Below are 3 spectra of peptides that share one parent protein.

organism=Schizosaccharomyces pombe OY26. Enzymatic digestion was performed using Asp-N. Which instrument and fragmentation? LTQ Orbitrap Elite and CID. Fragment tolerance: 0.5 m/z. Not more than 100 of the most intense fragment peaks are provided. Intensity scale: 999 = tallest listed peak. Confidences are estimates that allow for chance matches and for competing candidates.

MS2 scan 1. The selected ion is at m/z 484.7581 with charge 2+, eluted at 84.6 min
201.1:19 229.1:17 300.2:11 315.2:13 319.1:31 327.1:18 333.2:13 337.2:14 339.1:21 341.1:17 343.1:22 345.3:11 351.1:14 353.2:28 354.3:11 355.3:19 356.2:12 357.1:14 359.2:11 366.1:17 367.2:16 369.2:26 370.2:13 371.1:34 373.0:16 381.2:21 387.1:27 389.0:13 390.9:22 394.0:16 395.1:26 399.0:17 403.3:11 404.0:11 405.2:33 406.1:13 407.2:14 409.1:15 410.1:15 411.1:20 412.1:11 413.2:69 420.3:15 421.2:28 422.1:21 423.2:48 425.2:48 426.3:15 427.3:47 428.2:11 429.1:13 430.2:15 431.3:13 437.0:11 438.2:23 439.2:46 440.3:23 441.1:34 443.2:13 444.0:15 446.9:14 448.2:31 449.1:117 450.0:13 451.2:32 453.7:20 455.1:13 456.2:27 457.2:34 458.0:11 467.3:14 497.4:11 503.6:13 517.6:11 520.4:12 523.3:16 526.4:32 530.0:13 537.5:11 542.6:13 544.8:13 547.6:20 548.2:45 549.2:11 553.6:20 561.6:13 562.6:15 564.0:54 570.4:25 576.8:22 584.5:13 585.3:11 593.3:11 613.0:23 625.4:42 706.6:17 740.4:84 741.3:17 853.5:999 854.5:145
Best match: DLKYYGIP, probability 85%
Fragment assignments: 449.1: y4; 450.0: y4 iso1; 740.4: y6 or b6; 853.5: y7; 854.5: y7 iso1

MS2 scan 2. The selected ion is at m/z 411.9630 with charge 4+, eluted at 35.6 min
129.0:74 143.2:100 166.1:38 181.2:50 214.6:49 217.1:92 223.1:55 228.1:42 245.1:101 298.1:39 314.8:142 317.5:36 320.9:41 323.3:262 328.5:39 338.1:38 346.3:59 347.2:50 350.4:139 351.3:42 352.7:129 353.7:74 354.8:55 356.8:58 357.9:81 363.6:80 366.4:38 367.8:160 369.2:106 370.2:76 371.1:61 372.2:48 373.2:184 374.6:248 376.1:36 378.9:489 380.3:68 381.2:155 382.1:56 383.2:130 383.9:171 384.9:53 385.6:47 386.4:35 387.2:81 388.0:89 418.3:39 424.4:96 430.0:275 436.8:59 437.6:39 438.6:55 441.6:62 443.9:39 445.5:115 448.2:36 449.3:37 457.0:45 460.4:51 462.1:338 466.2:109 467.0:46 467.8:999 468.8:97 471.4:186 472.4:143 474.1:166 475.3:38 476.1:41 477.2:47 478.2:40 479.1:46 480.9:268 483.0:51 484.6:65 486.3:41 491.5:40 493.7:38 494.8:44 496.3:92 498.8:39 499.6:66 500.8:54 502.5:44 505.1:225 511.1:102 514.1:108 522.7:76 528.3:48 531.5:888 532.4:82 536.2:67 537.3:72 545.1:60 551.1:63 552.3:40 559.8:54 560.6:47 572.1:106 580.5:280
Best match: DELKAKAEDAERRN, probability 99%
Fragment assignments: 217.1: a2; 245.1: b2; 378.9: b7(2+); 445.5: y7(2+) or y3; 467.8: y12(3+); 480.9: y8(2+); 486.3: b4; 580.5: y10(2+)

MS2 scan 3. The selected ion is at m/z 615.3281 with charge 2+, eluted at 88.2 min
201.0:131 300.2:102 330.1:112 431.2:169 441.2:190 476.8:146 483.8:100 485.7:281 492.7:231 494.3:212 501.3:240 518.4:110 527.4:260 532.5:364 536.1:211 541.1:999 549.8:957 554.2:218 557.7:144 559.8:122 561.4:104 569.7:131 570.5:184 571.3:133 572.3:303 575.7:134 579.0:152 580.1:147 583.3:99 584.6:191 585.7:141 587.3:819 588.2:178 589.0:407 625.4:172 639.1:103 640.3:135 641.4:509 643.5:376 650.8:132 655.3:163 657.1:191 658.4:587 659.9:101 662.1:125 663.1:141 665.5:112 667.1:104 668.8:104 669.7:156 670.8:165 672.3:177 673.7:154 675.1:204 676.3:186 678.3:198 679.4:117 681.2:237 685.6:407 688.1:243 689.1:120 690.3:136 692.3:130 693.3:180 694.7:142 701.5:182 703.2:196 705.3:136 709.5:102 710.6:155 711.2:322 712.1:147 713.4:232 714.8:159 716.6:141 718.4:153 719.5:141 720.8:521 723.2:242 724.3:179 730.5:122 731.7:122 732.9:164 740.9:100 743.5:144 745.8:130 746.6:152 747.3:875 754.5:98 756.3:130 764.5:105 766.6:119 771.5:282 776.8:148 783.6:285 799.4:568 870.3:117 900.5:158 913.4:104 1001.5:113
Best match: DLTELARNGQL, probability 99%
Fragment assignments: 300.2: y3-17; 330.1: b3; 431.2: y4; 441.2: b4-18; 549.8: b10(2+); 554.2: b5-18; 572.3: b5; 587.3: y5; 588.2: y5 iso1; 625.4: b6-18; 641.4: y6-17; 658.4: y6; 771.5: y7; 799.4: b7; 900.5: y8; 913.4: b8; 1001.5: y9

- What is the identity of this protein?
  Heat shock protein 104 (hsp104, O94641).

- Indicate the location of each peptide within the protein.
  DLTELARNGQL (170-180), DELKAKAEDAERRN (484-497), DLKYYGIP (504-511).

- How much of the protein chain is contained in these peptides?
  Covered residues: 33/905 (4%).